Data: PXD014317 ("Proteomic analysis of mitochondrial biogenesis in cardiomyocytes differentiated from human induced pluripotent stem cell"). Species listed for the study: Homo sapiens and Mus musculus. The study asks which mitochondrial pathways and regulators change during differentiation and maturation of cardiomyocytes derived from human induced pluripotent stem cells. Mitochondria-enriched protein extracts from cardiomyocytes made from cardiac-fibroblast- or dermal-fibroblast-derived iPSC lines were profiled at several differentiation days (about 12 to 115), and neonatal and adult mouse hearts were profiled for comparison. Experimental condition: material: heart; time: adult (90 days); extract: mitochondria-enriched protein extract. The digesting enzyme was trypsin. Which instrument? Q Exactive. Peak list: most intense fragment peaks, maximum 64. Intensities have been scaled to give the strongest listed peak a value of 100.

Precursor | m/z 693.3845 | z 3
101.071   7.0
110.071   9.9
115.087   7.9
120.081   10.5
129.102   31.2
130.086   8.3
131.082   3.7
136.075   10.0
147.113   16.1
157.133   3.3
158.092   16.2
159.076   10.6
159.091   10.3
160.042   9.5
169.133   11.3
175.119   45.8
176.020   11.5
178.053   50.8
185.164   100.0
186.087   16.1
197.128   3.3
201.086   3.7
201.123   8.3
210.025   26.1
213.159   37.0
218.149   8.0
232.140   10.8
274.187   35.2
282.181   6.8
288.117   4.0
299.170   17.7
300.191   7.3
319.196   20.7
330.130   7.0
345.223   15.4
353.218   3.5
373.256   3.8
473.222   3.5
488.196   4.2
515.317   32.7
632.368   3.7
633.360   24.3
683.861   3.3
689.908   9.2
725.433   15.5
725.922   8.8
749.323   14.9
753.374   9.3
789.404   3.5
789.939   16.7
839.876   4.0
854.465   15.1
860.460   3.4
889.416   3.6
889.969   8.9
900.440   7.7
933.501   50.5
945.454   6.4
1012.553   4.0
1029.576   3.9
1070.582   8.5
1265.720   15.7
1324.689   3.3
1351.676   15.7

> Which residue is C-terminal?
K, that is, lysine.

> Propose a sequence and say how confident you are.
VISAEEALPGRTEPIPVTAK, 99%

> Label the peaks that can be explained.
mz,ion
147.113,y_1
218.149,y_2
319.196,y_3
515.317,y_5
1265.720,y_12
633.360,y_12++
689.908,y_13++
789.939,y_15++
854.465,y_16++
933.501,y_18++
213.159,b_2
300.191,b_3
129.102,y_1-H2O
130.086,y_1-NH3
201.123,y_2-NH3
282.181,b_3-H2O
353.218,b_4-H2O
185.164,a_2
131.082,internal SA-CO
159.076,internal SA
169.133,internal PV-CO
197.128,internal PV
201.086,internal AE
288.117,internal SAE
330.130,internal AEE

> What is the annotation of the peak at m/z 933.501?
m/z 933.501 represents y_18++, namely the last 18 residues (SAEEALPGRTEPIPVTAK), charge 2+.

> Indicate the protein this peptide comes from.
Mitochondrial peptide methionine sulfoxide reductase (Msra, Q9D6Y7, Mus musculus), residues 28 to 47.

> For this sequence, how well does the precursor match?
The theoretical m/z is 693.3879, which gives an error of -4.9 ppm.

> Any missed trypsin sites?
The sequence shows 1: after R11.